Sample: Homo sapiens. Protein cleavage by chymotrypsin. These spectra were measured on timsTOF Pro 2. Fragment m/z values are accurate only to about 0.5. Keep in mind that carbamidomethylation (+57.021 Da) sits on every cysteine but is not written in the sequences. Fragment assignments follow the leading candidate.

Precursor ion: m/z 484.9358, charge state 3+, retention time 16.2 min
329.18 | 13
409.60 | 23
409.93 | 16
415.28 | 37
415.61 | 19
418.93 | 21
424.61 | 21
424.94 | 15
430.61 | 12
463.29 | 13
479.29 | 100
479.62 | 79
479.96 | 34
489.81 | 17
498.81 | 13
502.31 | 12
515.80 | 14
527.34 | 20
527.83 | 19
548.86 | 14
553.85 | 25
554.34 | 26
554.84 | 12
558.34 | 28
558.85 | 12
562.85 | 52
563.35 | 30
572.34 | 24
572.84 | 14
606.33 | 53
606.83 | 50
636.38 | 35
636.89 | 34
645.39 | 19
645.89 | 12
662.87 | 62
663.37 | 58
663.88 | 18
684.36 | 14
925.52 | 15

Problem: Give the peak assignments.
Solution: 329.18 is y2; 606.33 is y10++; 662.87 is y11++; 925.52 is b8; 463.29 is b8++; 527.34 is b9++; 562.85 is b10++; 636.38 is b11++; 553.85 is b10-H2O++; 479.29 is precursor-H2O+++

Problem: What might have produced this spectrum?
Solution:
#1 KINNRIADKAFY 99%

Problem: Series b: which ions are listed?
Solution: b8, b9, b10 and b11.